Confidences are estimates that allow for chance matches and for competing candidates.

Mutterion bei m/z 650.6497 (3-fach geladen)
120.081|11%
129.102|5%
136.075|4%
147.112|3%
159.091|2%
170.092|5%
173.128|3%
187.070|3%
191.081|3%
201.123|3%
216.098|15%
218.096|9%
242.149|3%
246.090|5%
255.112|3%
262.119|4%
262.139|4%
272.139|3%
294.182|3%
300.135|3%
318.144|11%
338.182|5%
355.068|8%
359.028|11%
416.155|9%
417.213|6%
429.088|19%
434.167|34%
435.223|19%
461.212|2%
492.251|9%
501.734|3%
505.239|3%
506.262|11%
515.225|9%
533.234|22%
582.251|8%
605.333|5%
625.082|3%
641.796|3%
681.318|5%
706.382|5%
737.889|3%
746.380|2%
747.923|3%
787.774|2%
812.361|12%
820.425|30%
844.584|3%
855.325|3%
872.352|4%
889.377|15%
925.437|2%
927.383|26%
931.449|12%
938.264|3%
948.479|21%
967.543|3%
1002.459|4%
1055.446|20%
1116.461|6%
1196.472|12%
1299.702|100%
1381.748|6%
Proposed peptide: FNQAQEGNIQNTVMLDK
Posterior probability: 0.99
Modifications: none
Mass error: -2.1 ppm
Bonds covered: 10 of 16
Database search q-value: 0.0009
Source protein: Signal transducer and activator of transcription 1 (Stat1, P42225)
Residues: 122-138
Organism: Mus musculus
Order taken from the database: F1-N2, Q3-A4, Q5-N8, M14-L15
Assigned peaks:
y1	147.112
y2	262.139
y4	506.262
y5	605.333
y6	706.382
y7	820.425
y8	948.479
b2	262.119
b4	461.212
b8	889.377
b9	1002.459
y1-H2O	129.102
y8-NH3	931.449
b8-NH3	872.352
Imm-F	120.081

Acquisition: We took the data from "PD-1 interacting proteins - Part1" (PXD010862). Taxonomy: Mus musculus. The sample: material: CD4+ effector T cells; extract: Strep-Tactin affinity purification of PD-1 complexes. For digestion, trypsin was used. For these measurements the instrument was Orbitrap Fusion Lumos. Fragment peaks have been charge-reduced to 1+ wherever their charge could be determined.